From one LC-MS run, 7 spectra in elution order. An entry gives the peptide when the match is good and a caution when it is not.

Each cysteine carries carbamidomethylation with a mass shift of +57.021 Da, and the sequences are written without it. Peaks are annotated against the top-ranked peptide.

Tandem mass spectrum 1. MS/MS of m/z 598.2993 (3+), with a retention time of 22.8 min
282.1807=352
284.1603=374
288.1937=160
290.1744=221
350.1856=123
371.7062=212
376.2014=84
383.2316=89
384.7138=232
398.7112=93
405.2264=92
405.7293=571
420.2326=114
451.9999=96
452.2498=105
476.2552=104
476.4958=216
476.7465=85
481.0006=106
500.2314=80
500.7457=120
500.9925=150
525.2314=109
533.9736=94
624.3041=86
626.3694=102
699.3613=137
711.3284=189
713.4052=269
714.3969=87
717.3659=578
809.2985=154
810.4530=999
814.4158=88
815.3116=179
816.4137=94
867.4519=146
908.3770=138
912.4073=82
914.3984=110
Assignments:
| m/z | ion |
|---|---|
| 626.3694 | y6+ |
| 713.4052 | y7+ |
| 810.4530 | y8+ |
| 405.7293 | y8++ |
| 912.4073 | b8+ |
| 717.3659 | b7-H3PO4+ |
| 814.4158 | b8-H3PO4+ |
Likeliest peptide: K(+4)EVDATS(ph)PAPSTSSTVK(+4) (prob. 0.50) or K(+4)EVDAT(ph)SPAPSTSSTVK(+4) (prob. 0.25)
The peaks do not settle the modification site.

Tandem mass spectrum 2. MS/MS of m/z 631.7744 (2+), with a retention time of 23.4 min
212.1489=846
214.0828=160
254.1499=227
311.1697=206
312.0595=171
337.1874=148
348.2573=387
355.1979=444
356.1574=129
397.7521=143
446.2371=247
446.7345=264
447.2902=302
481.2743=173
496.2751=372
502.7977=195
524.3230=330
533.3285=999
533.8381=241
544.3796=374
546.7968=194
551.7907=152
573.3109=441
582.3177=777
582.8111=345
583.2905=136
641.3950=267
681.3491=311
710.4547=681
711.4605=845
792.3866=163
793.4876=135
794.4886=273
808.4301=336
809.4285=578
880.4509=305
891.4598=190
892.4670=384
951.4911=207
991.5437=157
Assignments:
| m/z | ion |
|---|---|
| 311.1697 | y2+ |
| 481.2743 | y4+ |
| 681.3491 | y6+ |
| 880.4509 | y8+ |
| 951.4911 | y9+ |
| 312.0595 | b3+ |
| 792.3866 | y7-NH3+ |
| 214.0828 | b3-H3PO4+ |
| 356.1574 | b5-H3PO4+ |
Likeliest peptide: S(ph)GSAAQAEGLCK(+4) (prob. 0.50) or SGS(ph)AAQAEGLCK(+4) (prob. 0.50)
The peaks do not settle the modification site.

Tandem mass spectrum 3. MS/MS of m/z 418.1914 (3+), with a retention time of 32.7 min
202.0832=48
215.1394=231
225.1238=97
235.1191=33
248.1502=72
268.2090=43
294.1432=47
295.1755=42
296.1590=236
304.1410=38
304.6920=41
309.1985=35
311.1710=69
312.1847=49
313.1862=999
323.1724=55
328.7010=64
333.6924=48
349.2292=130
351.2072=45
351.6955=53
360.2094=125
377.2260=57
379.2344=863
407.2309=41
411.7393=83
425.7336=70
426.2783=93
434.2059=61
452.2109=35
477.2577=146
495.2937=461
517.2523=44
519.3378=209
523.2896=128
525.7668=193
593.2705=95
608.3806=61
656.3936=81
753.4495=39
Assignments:
| m/z | ion |
|---|---|
| 349.2292 | y3+ |
| 519.3378 | y5+ |
| 656.3936 | y6+ |
| 328.7010 | y6++ |
| 753.4495 | y7+ |
| 377.2260 | y7++ |
| 202.0832 | b2+ |
| 411.7393 | y8-H3PO4++ |
| 477.2577 | y9-H3PO4++ |
| 452.2109 | b9-H3PO4++ |
Likeliest peptide: SNMS(ph)PHGLPAR(+6) (prob. 0.99)

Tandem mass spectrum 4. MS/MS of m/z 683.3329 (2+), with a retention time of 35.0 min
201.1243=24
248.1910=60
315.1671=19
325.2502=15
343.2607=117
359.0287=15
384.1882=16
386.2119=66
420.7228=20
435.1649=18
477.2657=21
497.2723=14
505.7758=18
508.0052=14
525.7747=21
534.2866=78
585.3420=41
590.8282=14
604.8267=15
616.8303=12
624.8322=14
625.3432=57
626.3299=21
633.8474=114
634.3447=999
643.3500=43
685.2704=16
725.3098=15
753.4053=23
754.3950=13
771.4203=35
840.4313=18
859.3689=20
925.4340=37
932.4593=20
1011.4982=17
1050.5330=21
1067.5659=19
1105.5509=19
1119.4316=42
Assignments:
| m/z | ion |
|---|---|
| 343.2607 | y2+ |
| 771.4203 | y6+ |
| 386.2119 | y6++ |
| 201.1243 | b2+ |
| 315.1671 | b4+ |
| 325.2502 | y2-H2O+ |
| 753.4053 | y6-H2O+ |
| 754.3950 | y6-NH3+ |
| 840.4313 | y7-H3PO4+ |
| 420.7228 | y7-H3PO4++ |
| 477.2657 | y8-H3PO4++ |
| 505.7758 | y9-H3PO4++ |
| 1067.5659 | y10-H3PO4+ |
| 534.2866 | y10-H3PO4++ |
| 590.8282 | y11-H3PO4++ |
| 497.2723 | b6-H3PO4+ |
| 925.4340 | b10-H3PO4+ |
| 634.3447 | prec-H3PO4++ |
| 435.1649 | int(GIS(ph)P) |
Likeliest peptide: SLGGIS(ph)PSEDR(+6)R(+6) (prob. 0.99)

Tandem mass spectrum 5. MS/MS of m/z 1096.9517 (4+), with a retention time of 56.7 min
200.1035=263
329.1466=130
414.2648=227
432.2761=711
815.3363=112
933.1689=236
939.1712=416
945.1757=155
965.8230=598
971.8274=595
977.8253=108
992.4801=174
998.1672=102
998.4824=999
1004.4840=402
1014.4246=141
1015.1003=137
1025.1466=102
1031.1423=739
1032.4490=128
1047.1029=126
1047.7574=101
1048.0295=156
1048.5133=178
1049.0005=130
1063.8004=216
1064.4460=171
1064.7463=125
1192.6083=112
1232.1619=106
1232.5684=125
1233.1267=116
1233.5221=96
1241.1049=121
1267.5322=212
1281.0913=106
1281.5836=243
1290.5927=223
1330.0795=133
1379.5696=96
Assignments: none
Likeliest peptide: unassigned

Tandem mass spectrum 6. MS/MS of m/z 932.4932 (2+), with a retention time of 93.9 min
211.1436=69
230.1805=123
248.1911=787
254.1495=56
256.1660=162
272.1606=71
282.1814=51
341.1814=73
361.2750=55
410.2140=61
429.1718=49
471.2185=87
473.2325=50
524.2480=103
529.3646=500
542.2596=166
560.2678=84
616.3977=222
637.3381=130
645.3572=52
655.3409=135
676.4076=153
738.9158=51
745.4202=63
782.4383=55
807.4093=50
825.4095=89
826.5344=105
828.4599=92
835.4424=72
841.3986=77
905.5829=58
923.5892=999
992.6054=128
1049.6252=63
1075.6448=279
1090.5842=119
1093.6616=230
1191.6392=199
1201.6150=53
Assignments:
| m/z | ion |
|---|---|
| 248.1911 | y2+ |
| 361.2750 | y3+ |
| 529.3646 | y5+ |
| 616.3977 | y6+ |
| 826.5344 | y8+ |
| 923.5892 | y9+ |
| 1090.5842 | y10+ |
| 1191.6392 | y11+ |
| 272.1606 | b3+ |
| 473.2325 | b6+ |
| 560.2678 | b7+ |
| 230.1805 | y2-H2O+ |
| 905.5829 | y9-H2O+ |
| 992.6054 | y10-H3PO4+ |
| 1093.6616 | y11-H3PO4+ |
| 254.1495 | b3-H2O+ |
| 341.1814 | b4-H2O+ |
| 542.2596 | b7-H2O+ |
| 655.3409 | b8-H2O+ |
| 211.1436 | int(PL) |
| 282.1814 | int(PAL) |
Likeliest peptide: ALSSGGSITS(ph)PPLSPALPK(+4) (prob. 0.99)

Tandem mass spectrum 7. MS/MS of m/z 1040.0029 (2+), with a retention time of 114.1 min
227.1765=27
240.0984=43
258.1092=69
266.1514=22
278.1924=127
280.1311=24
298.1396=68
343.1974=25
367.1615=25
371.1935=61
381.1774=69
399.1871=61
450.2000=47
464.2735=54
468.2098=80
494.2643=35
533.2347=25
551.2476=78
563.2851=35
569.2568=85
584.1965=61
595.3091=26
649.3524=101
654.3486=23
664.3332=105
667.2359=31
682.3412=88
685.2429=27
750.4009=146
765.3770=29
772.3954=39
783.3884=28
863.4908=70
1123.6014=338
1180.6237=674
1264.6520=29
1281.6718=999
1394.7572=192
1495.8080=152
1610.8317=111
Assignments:
| m/z | ion |
|---|---|
| 278.1924 | y2+ |
| 464.2735 | y3+ |
| 649.3524 | y5+ |
| 750.4009 | y6+ |
| 863.4908 | y7+ |
| 1123.6014 | y9+ |
| 1180.6237 | y10+ |
| 1281.6718 | y11+ |
| 1394.7572 | y12+ |
| 1495.8080 | y13+ |
| 1610.8317 | y14+ |
| 584.1965 | b5+ |
| 685.2429 | b6+ |
| 1264.6520 | y11-NH3+ |
| 258.1092 | b3-H3PO4+ |
| 371.1935 | b4-H3PO4+ |
| 667.2359 | b6-H2O+ |
Likeliest peptide: TSS(ph)LDTITGPYLTGQWPR(+6) (prob. 0.45) or TS(ph)SLDTITGPYLTGQWPR(+6) (prob. 0.40) or T(ph)SSLDTITGPYLTGQWPR(+6) (prob. 0.15)
The peaks do not settle the modification site.

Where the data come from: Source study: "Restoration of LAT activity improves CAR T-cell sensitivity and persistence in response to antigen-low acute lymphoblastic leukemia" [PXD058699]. organism=Homo sapiens. Conditions of this sample: strain: Jurkat (CD22BBz CAR clone) co-incubated with NALM6; material: cells; time: 15 min co-incubation; extract: phosphopeptides (TiO2 and Fe-NTA enrichment); fraction: high pH fraction 6. The digesting enzyme was trypsin. Instrument and fragmentation method: Q Exactive HF-X, HCD.